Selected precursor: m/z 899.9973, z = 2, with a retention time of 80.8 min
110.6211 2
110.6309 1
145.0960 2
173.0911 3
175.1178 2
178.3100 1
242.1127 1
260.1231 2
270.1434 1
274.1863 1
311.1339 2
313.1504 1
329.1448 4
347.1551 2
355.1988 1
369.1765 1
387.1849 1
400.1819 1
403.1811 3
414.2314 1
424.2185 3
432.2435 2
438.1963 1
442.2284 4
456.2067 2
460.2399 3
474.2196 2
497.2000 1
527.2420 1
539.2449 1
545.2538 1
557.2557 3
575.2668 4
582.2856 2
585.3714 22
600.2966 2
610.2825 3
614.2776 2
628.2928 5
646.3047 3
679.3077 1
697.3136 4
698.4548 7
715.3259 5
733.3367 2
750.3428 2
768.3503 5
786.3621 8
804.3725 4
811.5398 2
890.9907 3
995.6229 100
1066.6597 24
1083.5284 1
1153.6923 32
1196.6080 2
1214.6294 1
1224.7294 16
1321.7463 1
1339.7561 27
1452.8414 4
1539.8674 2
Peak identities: 145.0960 -> a2; 173.0911 -> b2; 175.1178 -> y1; 242.1127 -> b3-H2O; 260.1231 -> b3; 274.1863 -> y2; 329.1448 -> b4-H2O; 347.1551 -> b4; 387.1849 -> internal SLDA; 403.1811 -> internal SSLD; 432.2435 -> a5; 442.2284 -> b5-H2O; 460.2399 -> b5; 557.2557 -> b6-H2O; 575.2668 -> b6; 585.3714 -> y5; 628.2928 -> b7-H2O; 646.3047 -> b7; 698.4548 -> y6; 715.3259 -> b8-H2O; 733.3367 -> b8; 786.3621 -> b9-H2O; 804.3725 -> b9; 811.5398 -> y7; 890.9907 -> parent-H2O²⁺; 995.6229 -> y9; 1066.6597 -> y10; 1083.5284 -> b12-H2O; 1153.6923 -> y11; 1196.6080 -> b13-H2O; 1214.6294 -> b13; 1224.7294 -> y12; 1321.7463 -> y13-H2O; 1339.7561 -> y13; 1452.8414 -> y14; 1539.8674 -> y15
Proposed sequence: TASSLDASAPSLLPTLVR (0.99)
Modifications: none
Molecular formula: C78H135N21O27
Error: -2.0 ppm
Explained intensity: 87%
Bond coverage: 13 of 17
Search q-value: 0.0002

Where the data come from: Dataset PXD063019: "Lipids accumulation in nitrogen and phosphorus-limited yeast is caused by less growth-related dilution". The study's record names Yarrowia lipolytica and Rhodotorula toruloides. Sample details: strain: IFO0880; material: cells; method: label-free data-dependent acquisition, Orbitrap Fusion Lumos. Digested with trypsin. Fragmentation was carried out by HCD.